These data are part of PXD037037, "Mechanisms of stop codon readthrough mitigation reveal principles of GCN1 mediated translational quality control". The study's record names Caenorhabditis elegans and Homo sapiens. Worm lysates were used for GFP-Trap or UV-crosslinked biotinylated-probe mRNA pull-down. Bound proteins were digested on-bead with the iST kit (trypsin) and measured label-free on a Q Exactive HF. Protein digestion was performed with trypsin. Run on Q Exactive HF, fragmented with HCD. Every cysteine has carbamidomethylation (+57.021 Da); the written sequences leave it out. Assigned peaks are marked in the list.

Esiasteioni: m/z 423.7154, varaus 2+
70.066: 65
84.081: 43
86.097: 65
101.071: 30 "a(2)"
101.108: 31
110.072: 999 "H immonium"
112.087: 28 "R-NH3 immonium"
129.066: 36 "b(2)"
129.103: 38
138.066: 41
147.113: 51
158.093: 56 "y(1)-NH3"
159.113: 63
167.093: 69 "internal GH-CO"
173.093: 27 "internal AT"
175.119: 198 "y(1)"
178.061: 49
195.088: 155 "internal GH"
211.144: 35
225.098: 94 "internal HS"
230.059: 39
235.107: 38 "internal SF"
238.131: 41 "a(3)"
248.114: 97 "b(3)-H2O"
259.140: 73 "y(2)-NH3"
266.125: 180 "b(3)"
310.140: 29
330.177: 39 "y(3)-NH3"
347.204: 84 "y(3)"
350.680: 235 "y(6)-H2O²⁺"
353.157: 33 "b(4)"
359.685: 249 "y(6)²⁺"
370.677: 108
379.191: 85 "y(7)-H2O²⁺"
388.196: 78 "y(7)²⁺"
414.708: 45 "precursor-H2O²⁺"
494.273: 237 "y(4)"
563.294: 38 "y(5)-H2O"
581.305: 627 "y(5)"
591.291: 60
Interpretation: AGHSFATR - 99%
Chemical formula: C36H55N13O11
Theoretical neutral mass: 845.4144 Da
Explained intensity: 84%
Source protein: Small ribosomal subunit protein eS4 (rps-4, Q9N3X2)
Organism: Caenorhabditis elegans
Observed mass: 845.416 Da
Specificity: one end was not made by the enzyme